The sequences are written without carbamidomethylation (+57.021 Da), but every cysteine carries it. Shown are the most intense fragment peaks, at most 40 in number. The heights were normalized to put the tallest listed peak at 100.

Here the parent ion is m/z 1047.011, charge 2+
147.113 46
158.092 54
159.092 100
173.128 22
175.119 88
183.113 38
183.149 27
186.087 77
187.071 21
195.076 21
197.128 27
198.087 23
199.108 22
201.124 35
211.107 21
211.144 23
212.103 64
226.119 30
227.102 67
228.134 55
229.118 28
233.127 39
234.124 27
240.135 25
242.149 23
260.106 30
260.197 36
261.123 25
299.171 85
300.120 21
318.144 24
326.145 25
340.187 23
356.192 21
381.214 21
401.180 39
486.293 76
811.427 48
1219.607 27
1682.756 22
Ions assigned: 175.119 -> y1, 299.171 -> b3, 186.087 -> b2, 228.134 -> internal GGL, 158.092 -> a2, 1219.607 -> y11
Possible peptides:
1. NAILSGCSAGGLTSILQCDR (tentative)
Precursor neutral mass: 2092.007 Da

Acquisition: Digestion was done with trypsin. Ions fragmented via HCD.